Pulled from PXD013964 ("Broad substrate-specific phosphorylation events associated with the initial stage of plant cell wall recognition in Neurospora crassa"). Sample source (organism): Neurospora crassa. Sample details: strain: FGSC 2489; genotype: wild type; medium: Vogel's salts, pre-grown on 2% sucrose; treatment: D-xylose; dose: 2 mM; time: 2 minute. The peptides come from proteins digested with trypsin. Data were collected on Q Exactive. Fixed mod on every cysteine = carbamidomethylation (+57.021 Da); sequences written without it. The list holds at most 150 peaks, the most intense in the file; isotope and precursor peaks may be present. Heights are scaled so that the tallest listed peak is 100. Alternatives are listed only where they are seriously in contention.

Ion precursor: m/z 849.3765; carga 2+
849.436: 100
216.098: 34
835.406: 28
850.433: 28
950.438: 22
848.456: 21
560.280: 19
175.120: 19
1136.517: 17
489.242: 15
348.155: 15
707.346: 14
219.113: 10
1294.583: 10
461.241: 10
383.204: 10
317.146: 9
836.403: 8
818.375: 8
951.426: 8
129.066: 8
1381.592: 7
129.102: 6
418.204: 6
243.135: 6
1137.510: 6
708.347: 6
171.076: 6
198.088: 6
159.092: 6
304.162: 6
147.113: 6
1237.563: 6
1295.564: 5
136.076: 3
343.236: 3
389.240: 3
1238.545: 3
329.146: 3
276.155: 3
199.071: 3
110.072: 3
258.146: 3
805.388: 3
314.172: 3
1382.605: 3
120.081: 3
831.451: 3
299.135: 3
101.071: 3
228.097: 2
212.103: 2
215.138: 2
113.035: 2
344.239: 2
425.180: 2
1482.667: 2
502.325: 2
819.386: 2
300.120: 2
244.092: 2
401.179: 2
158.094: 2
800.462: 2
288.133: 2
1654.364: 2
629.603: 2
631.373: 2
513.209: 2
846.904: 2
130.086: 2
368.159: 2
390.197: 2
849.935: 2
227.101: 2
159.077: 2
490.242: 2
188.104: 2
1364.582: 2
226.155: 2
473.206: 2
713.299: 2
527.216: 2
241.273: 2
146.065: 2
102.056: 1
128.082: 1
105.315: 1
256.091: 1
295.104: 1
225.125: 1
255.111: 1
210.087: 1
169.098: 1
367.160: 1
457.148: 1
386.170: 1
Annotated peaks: 101.071 imm. Q, 102.056 imm. E, 120.081 imm. F, 158.094 y1-NH3, 159.077 int. GT, 159.092 imm. W, 175.120 y1, 188.104 a2, 198.088 b2-H2O, 199.071 b2-NH3, 216.098 b2, 219.113 int. FA, 244.092 int. DQ, 288.133 int. TW, 299.135 b3-H2O, 300.120 b3-NH3, 304.162 y2, 317.146 b3, 386.170 b4-H2O, 401.179 y3-NH3, 418.204 y3, 489.242 y4, 490.242 y4+i, 560.280 y5, 707.346 y6, 708.347 y6+i, 818.375 y7-NH3, 835.406 y7, 836.403 y7+i, 950.438 y8, 1136.517 y9, 1237.563 y10, 1294.583 y11, 1364.582 y12-NH3, 1482.667 y13
Putative peptide: TNTSGTWDQFAANER
Certainty: 0.99
Calculated mass: 1696.7441 Da
Error: -3.3 ppm
Explained intensity: 45%
Bond coverage: 13 of 14
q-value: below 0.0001